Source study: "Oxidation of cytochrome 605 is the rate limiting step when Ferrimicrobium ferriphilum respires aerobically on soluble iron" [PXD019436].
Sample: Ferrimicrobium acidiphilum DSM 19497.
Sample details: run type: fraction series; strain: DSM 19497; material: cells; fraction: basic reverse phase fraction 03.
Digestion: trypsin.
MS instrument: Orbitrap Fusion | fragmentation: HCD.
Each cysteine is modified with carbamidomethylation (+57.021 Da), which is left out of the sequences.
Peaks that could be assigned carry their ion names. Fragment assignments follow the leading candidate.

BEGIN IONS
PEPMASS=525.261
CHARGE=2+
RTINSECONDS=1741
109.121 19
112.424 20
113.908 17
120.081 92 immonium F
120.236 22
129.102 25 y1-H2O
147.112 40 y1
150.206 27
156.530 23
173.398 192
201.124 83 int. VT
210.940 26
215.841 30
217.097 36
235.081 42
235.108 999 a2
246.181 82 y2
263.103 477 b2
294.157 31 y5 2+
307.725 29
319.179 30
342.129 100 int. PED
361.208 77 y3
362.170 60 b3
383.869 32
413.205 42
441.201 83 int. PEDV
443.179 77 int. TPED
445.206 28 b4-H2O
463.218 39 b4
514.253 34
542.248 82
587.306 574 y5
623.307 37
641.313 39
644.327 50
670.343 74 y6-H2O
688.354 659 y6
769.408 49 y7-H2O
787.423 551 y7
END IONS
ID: DFVTPEDVK (confident)
Modifications: none
Theoretical neutral mass: 1048.5077 Da
Bonds covered: 6 of 8
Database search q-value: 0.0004
Precursor neutral mass: 1048.507 Da
Stretches of unproven order: D1-F2, P5-E6